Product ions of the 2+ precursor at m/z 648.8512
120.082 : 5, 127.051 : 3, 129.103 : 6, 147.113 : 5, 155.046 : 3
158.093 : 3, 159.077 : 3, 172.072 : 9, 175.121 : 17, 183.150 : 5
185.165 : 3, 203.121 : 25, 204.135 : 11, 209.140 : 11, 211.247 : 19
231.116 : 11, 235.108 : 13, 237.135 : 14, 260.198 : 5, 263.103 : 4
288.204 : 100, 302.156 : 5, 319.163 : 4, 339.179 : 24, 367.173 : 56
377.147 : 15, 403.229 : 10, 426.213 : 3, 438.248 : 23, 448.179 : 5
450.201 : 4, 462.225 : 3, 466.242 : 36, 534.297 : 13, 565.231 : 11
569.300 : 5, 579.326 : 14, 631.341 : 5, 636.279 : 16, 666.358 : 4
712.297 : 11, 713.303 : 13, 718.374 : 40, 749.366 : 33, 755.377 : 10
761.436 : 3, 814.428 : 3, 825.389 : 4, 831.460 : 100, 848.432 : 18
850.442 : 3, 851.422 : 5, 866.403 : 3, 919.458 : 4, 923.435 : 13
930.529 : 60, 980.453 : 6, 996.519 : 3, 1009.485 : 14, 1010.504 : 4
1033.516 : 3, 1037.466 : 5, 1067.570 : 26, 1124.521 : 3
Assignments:
- 288.204: y2
- 831.460: y7
- 930.529: y8
- 367.173: b4
- 718.374: y6
- 466.242: b5
- 339.179: a4
- 438.248: a5
- 175.121: y1
- 579.326: b6
- 237.135: internal HV
- 534.297: y9 2+
- 209.140: internal HV-CO
- 403.229: y3
- 631.341: y5
- 666.358: b7
- 761.436: b8-H2O
- 159.077: b2
- 158.093: y1-NH3
- 814.428: y7-NH3
Sequences that fit:
#1 TGAHVLSLDDLR (confident)
Modifications: none
Elemental formula: C55H93N17O19
Matched intensity: 59%
Bonds covered: 9 of 11
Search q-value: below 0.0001
From protein: Probable branched-chain-amino-acid aminotransferase (BruAb2_0299, Q579F2)
Location: 138-149
Order not fixed by the main ion series: T1-G2, L8-D9
Likely also present: GNSGGPLFDMDGK, 2+, precursor 647.79. Ions: y1 147.113, b2 172.072, y2 204.135, y3 319.163, y4 450.201, y5 565.231, y6 712.297

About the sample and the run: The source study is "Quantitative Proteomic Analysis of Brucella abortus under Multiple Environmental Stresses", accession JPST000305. The sample is from Brucella abortus. Sample details: strain: 104-M; material: cells. Peptides were produced with trypsin as the protease. Measured on Q Exactive.